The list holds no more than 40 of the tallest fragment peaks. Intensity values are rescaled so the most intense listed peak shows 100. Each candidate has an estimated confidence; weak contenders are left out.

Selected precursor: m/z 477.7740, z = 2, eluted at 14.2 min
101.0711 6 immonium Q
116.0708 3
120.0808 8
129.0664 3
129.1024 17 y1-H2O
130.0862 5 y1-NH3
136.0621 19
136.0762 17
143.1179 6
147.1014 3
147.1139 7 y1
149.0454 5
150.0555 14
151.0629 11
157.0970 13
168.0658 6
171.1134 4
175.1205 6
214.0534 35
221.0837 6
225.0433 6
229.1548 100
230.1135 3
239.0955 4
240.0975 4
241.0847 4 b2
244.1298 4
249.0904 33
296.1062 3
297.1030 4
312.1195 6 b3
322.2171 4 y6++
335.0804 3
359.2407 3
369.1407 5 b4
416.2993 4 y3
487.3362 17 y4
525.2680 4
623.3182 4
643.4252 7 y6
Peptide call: (-17.03)-QEAGVALRK
Estimated confidence: fairly confident
Modifications: cyclisation to pyroglutamate on the N-terminus
Chemical formula: C41H71N13O13
Calculated monoisotopic mass: 953.5294 Da
Matched intensity: 19%
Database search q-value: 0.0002
Observed mass: 953.533 Da
Order not fixed by the main ion series: Q1-E2, L7-R8

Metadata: Protease used: trypsin. Note that the data were acquired on Orbitrap Exploris 240 with HCD fragmentation.